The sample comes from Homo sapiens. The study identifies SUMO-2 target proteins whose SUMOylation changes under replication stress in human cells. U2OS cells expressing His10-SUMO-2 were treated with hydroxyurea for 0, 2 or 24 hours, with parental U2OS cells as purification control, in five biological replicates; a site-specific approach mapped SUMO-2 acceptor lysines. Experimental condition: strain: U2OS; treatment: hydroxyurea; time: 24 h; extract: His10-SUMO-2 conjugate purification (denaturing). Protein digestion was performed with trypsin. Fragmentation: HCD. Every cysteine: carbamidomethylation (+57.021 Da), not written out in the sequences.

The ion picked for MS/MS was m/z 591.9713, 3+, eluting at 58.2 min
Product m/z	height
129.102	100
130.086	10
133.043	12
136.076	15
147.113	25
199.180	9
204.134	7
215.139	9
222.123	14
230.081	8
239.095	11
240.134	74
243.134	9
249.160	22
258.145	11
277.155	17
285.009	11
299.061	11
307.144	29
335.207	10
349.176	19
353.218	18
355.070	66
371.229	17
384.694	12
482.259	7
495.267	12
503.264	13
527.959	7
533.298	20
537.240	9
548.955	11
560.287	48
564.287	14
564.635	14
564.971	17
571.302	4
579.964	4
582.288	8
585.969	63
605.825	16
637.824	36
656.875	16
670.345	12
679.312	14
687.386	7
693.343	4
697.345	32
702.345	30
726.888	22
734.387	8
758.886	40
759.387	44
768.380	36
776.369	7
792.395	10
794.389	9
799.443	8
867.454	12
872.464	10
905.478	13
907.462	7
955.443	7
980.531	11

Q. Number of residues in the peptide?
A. It contains 15 residues.

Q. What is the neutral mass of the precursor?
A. (m/z − 1.00728) × 3 = 1772.892 Da.

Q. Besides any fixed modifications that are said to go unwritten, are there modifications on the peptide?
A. Yes, specifically oxidation on M6.

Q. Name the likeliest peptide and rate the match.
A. EKLEFM[Oxidation]LVAHGPVCK [0.99]

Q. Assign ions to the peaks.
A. {"129.102": "y1-H2O", "130.086": "y1-NH3", "133.043": "imm. C(cam)", "147.113": "y1", "215.139": "internal LE-CO", "240.134": "b2-H2O", "243.134": "internal LE", "258.145": "b2", "307.144": "y2", "349.176": "y6++", "353.218": "b3-H2O", "371.229": "b3", "384.694": "y7++", "482.259": "b4-H2O", "503.264": "y4", "537.240": "internal LEFM[Oxidation]", "548.955": "y14+++", "560.287": "y5", "564.287": "y10++", "585.969": "p-H2O+++", "605.825": "y11-CH4SO++", "637.824": "y11++", "670.345": "y12-CH4SO++", "693.343": "y12-H2O++", "697.345": "y6", "702.345": "y12++", "726.888": "y13-CH4SO++", "734.387": "b13++", "758.886": "y13++", "759.387": "y13++ isotope", "768.380": "y7", "776.369": "b6-H2O", "867.454": "y8", "907.462": "b7", "980.531": "y9"}